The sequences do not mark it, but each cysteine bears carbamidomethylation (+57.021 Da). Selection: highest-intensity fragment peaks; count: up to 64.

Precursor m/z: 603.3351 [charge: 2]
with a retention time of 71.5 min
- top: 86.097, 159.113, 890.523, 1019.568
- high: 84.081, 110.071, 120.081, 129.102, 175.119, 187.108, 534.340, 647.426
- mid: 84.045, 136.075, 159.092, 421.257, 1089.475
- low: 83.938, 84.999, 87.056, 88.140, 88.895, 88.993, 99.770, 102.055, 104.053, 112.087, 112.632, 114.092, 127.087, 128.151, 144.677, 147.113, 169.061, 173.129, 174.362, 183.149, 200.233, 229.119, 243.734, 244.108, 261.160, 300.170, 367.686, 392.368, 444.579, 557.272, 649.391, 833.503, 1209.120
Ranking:
1. SVEGWILFVR: 99%
Formula: C58H88N14O14
Precursor mass error: -4.0 ppm
Explained intensity: 74%
Cleavages seen: 7 of 9
From protein: RNA-binding protein 8A (G4VF55)
Taxon: Schistosoma mansoni
Neutral mass: 1204.656 Da
Residues the ladder does not order: S1-V2, F8-V9
Fragment matches:
imm. E-H2O	84.045
imm. L/I	86.097
imm. E	102.055
imm. R-NH3	112.087
imm. F	120.081
imm. W	159.092
a2	159.113
y1	175.119
b2	187.108
int VE	229.119
int GW	244.108
int LF	261.160
int WI	300.170
y3	421.257
y4	534.340
y5	647.426
y6	833.503
y7	890.523
y8	1019.568

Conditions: The sample was taken from Schistosoma mansoni. Sample conditions: material: esophageal fragment; time: adult, 45 days after mouse infection. The proteins were cleaved with trypsin.